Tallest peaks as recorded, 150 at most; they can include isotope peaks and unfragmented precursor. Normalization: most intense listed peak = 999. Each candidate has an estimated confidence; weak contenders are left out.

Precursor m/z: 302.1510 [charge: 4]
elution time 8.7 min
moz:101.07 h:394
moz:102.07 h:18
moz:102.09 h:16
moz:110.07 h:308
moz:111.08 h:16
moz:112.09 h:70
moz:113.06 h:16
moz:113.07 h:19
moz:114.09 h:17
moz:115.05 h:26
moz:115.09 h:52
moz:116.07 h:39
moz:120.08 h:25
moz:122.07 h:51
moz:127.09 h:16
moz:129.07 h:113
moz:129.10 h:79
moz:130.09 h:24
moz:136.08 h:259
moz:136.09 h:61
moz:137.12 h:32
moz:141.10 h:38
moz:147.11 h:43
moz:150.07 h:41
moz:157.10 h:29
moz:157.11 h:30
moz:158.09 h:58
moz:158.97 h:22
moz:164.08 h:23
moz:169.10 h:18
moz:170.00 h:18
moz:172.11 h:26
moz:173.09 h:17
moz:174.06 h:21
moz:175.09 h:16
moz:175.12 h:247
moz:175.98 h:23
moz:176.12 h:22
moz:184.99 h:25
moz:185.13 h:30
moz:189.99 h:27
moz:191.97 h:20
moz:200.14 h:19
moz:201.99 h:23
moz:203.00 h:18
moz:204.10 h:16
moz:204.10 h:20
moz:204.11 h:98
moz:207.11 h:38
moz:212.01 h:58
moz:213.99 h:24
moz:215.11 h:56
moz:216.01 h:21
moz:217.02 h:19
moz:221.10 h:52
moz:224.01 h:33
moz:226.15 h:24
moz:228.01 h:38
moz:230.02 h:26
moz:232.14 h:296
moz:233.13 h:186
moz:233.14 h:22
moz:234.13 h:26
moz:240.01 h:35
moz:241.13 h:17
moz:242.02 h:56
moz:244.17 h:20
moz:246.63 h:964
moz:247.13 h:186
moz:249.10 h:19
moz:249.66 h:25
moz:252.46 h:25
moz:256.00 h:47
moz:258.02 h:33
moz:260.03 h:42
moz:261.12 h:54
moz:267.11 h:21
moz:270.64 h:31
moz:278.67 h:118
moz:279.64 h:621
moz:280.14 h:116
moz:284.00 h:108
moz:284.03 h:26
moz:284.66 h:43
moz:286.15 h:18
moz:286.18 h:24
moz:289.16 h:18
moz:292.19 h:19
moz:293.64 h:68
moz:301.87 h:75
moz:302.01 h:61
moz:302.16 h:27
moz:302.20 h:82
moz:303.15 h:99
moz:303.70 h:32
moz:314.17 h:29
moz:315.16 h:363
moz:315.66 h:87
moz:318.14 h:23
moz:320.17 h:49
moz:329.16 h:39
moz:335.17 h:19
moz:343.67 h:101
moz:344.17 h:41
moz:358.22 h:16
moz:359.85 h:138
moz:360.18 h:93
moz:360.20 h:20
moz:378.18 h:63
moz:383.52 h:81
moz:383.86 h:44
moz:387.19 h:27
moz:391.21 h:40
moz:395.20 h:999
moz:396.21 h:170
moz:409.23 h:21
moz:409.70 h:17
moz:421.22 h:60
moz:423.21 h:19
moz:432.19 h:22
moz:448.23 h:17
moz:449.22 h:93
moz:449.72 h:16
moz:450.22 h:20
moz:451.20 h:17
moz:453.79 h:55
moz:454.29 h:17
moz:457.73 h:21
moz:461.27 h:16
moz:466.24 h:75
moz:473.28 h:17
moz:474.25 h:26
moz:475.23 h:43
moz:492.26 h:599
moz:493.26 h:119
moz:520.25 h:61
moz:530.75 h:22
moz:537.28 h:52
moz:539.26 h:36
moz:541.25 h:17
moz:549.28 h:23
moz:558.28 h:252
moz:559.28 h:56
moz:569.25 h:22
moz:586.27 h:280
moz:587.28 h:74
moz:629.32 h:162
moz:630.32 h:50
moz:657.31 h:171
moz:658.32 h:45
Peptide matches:
1. GAYREHPYGR 99%
PTMs: none; Theoretical neutral mass: 1204.5738 Da; Precursor mass error: +0.9 ppm; Matched intensity: 61%; Backbone bonds with an ion: 9 of 9; Taxon: Homo sapiens; Residues the ladder does not order: none
Peak labels:
y1	175.12
y2	232.14
y3	395.20
y4	492.26
y4²⁺	246.63
y5	629.32
y5²⁺	315.16
y7²⁺	457.73
y8²⁺	539.26
y8³⁺	359.85
y9³⁺	383.52
b2	129.07
b4	448.23
y1-H2O	157.11
y1-NH3	158.09
y2-NH3	215.11
y3-NH3	378.18
y4-H2O	474.25
y4-NH3	475.23
y7-NH3²⁺	449.22
y8-NH3²⁺	530.75
a2	101.07
internal-PY-CO	233.13
internal-EH-H2O	249.10
internal-PY	261.12
internal-EH	267.11
internal-RE	286.15
internal-PYG	318.14
internal-YR	320.17
internal-AYR	391.21
internal-REH	423.21
internal-AYRE	520.25
internal-YREH	586.27
immonium H	110.07
immonium R-NH3	112.09
immonium Y	136.08
a2+i	102.07
immonium H+i	111.08
y1+i	176.12
y2+i	233.14
internal-PY-CO+i	234.13
y4²⁺+i	247.13
y5²⁺+i	315.66
y8³⁺+i	360.18
y9³⁺+i	383.86
y3+i	396.21
y4+i	493.26
internal-YREH+i	587.28
y5+i	630.32

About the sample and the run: The sample originates from Homo sapiens. Recorded for this sample: strain: HEK293; material: cells; method: SILAC labelling; fraction: 02. Digestion protease: trypsin. Spectra were acquired by HCD fragmentation.